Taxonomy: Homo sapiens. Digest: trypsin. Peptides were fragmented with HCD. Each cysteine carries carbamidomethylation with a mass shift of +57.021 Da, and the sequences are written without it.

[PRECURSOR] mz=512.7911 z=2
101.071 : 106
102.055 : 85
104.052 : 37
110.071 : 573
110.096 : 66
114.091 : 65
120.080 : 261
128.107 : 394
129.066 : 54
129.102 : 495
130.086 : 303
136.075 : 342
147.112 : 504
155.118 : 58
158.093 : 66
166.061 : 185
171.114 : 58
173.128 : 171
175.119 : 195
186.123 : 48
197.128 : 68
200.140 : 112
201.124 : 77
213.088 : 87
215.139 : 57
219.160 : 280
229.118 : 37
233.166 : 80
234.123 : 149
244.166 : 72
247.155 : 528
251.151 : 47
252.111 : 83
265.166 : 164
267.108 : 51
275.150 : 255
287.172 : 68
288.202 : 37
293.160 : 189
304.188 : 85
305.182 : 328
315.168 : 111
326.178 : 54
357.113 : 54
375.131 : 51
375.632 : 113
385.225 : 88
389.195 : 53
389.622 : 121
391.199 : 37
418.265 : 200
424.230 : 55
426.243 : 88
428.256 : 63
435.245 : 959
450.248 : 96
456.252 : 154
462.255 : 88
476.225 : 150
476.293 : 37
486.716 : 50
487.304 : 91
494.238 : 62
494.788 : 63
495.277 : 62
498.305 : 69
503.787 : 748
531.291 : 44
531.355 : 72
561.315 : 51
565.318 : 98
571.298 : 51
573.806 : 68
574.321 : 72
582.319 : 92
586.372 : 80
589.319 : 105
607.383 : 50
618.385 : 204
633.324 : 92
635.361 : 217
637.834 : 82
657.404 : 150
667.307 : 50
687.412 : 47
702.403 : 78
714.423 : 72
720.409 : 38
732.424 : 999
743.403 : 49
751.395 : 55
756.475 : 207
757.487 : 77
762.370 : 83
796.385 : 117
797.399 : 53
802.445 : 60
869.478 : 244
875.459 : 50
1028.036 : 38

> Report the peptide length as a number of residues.
It has 9 residues.

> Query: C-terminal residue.
Lysine, written K.

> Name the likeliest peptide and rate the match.
[Acetyl]-LHNSLIGTK - almost certain, 99%

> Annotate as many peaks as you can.
imm H = 110.071; a1 = 128.107; y1-H2O = 129.102; y1-NH3 = 130.086; y1 = 147.112; IG internal = 171.114; y4-NH3++ = 201.124; HN internal = 252.111; a2 = 265.166; b2-H2O = 275.150; y3-H2O = 287.172; b2 = 293.160; y3 = 305.182; NSL internal = 315.168; b3-H2O = 389.195; y4 = 418.265; y8-H2O++ = 426.243; y8++ = 435.245; b4-H2O = 476.225; b4 = 494.238; prec-H2O++ = 503.787; y5 = 531.355; b5-H2O = 589.319; y6 = 618.385; b6-H2O = 702.403; y7-H2O = 714.423; b6 = 720.409; y7 = 732.424; y8 = 869.478

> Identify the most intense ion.
Peak at m/z 732.424, assigned y7: the last 7 residues (NSLIGTK), charge 1+.

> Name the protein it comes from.
Vigilin (HDLBP, Q00341), residues 664 to 672.

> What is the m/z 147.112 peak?
The peak at m/z 147.112 comes from y1, that is, the last residue (K), charge 1+.

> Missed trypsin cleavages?
No, none.